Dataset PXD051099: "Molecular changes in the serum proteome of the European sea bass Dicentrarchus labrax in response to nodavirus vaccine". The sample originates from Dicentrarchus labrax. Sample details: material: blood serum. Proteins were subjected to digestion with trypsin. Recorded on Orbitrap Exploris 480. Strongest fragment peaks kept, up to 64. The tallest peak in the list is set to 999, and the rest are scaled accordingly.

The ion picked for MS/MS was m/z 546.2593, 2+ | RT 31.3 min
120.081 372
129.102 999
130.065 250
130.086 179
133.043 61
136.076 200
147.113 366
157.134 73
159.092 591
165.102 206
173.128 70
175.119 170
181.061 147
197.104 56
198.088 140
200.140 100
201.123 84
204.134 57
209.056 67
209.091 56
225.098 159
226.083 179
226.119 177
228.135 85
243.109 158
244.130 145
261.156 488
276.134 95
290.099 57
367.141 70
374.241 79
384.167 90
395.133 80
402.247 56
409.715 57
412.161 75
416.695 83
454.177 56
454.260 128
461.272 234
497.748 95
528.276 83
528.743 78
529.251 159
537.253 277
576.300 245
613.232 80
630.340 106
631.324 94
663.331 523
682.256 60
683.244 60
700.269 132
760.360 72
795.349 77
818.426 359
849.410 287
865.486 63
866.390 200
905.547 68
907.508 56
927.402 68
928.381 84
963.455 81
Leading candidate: QNWSDSINK
Estimated probability: 99%
Modified residues: none | Chemical formula: C46H70N14O17 | Monoisotopic mass: 1090.5043 Da | Mass error: -0.3 ppm | Backbone bonds with an ion: 8 of 8 | From protein: C-type lectin domain-containing protein (LOC127366840, A0A8C4DX03) | Residues: 95-103 | Neutral mass: 1090.504 Da | Order taken from the database: none
Identified fragments: y1-H2O 129.10; y1-NH3 130.09; y1 147.11; imm(W) 159.09; int(SI-CO) 173.13; int(IN-CO) 200.14; int(SI) 201.12; b2-H2O 225.10; b2-NH3 226.08; int(IN) 228.14; b2 243.11; y2-NH3 244.13; y2 261.16; int(SDS) 290.10; y3 374.24; b3-NH3 412.16; y7-NH3^2 416.70; y4 461.27; precursor-H2O^2 537.25; y5 576.30; b5-H2O 613.23; y6 663.33; b6-H2O 700.27; y7 849.41; b8-H2O 927.40; b8-NH3 928.38; y8 963.46